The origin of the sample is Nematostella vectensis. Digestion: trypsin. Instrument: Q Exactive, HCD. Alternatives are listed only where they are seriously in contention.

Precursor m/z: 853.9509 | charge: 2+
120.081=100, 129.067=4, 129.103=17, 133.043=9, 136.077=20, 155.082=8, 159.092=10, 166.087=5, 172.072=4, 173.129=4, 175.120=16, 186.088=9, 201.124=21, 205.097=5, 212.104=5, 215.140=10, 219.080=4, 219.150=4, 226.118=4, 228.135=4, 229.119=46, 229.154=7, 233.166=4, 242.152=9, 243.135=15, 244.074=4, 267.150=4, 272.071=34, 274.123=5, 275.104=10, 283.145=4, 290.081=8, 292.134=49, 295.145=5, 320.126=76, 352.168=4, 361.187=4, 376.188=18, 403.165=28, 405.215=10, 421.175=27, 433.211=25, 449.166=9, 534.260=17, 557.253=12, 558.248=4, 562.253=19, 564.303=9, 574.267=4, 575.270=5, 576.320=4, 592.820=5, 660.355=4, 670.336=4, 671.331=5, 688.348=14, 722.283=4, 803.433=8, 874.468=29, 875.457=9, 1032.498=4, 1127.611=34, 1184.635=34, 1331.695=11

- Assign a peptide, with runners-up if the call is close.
  VEFFGPGVAELSIADR
Certainty: 0.99

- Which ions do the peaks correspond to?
  120.081 Imm-F | 229.119 b(2) | 1127.611 y(11) | 1184.635 y(12) | 874.468 y(8) | 201.124 a(2) | 376.188 b(3) | 175.120 y(1) | 1331.695 y(13) | 564.303 y(11)(2+) | 803.433 y(7) | 212.104 internal GPG | 592.820 y(12)(2+) | 361.187 y(3) | 228.135 internal GVA | 352.168 internal FFG

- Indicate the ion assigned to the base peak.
  m/z 120.081 is identified as Imm-F, representing the immonium ion of phenylalanine.

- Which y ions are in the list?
  y1, y3, y7, y8, y11, y12 and y13.